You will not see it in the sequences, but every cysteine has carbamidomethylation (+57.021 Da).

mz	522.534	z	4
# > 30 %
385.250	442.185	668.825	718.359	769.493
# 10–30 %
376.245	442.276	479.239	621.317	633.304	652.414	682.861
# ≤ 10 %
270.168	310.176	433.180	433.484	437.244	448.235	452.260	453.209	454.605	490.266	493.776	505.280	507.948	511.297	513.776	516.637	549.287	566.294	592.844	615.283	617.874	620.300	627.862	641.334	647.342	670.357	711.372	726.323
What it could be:
1. RTIAPIVGRTPAQCLDRY | 0.90
Modifications: only the fixed ones
Protein's organism: Chlamydomonas reinhardtii
Order taken from the database: R1-A4, G8-Q13, D16-Y18
Peaks accounted for: 270.168 = b5²⁺; 376.245 = b7²⁺; 442.276 = b4; 453.209 = y3; 454.605 = b13³⁺; 479.239 = y12³⁺; 507.948 = b14³⁺; 549.287 = y14³⁺; 566.294 = y4; 652.414 = b6; 668.825 = y11²⁺; 718.359 = y12²⁺; 726.323 = y5

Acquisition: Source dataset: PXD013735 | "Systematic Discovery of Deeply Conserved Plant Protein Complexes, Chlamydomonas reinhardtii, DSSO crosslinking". This sample is of Chlamydomonas reinhardtii origin. Proteolytic enzyme: chymotrypsin. Acquired on Orbitrap Fusion Lumos with CID.